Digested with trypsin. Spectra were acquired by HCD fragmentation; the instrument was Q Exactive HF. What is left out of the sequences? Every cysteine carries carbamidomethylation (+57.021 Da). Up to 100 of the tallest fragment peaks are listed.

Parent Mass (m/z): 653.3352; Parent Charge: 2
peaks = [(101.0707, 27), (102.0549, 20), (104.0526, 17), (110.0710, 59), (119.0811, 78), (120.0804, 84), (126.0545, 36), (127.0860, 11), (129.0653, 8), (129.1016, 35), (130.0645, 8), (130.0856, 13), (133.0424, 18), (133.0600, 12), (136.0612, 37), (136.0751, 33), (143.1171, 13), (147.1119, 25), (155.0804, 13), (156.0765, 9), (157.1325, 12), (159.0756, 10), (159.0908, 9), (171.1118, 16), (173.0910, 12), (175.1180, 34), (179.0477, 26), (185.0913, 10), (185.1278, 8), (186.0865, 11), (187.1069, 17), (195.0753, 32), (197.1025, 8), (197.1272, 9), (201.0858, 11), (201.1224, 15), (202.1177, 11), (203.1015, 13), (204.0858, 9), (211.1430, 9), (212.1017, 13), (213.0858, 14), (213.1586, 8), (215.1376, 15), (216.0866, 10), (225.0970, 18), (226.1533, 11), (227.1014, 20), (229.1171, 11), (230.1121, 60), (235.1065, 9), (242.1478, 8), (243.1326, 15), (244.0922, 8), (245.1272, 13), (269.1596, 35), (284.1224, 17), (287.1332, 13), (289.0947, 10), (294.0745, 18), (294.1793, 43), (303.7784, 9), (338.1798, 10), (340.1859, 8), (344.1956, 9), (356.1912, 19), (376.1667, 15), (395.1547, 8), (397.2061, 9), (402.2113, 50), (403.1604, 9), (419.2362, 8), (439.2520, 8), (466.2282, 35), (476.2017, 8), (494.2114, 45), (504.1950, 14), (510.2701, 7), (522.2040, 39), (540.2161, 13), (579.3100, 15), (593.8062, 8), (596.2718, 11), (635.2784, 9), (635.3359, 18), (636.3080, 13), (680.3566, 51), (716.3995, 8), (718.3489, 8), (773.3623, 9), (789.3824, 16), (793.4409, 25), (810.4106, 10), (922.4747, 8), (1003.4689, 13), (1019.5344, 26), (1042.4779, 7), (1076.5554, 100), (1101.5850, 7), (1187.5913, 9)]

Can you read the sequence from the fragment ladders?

Precursor m/z 653.3352 at 2+ works out to 1304.656 Da neutral mass.

y series, read from the C-terminus, beginning at water plus a proton (19.018):
y1 147.1119: +128.0941 = K
y2 294.1793: +147.0674 = F
y4 466.2282: +172.0489 = possibly D + G (order not shown)
y5 579.3100: +113.0818 = L/I
y6 680.3566: +101.0466 = T
y7 793.4409: +113.0843 = L/I
y8 922.4747: +129.0338 = E
y9 1019.5344: +97.0597 = P
y10 1076.5554: +57.0210 = G
Step from the last y ion to MH+: 229.11 = possibly Q + T (order not shown)

b ladder from the N-terminus, baseline proton = 1.007:
b2 230.1121: +229.1048 = possibly Q + T (order not shown)
b3 287.1332: +57.0211 = G

Putting the steps together: {229.1048}GPELTL{172.0489}FK. This is not a full sequence. Any L could be I.

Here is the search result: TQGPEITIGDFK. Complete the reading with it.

229.1048 Da is TQ, whose residues add up to 229.106.
172.0489 Da is GD, whose residues add up to 172.048.
Whole peptide: calculated 1304.661 Da, measured 1304.656.

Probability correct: 99%
Interpreted peaks: 101.0707 immonium Q; 102.0549 immonium E; 120.0804 immonium F; 129.1016 y1-H2O; 130.0856 y1-NH3; 147.1119 y1; 202.1177 a2; 212.1017 b2-H2O; 213.0858 b2-NH3; 230.1121 b2; 284.1224 internal GPE; 287.1332 b3; 294.1793 y2; 340.1859 internal PEI; 397.2061 internal GPEI; 466.2282 y4; 510.2701 y9++; 579.3100 y5; 593.8062 y11-H2O++; 680.3566 y6; 793.4409 y7; 922.4747 y8; 1019.5344 y9; 1076.5554 y10; 1187.5913 y11-NH3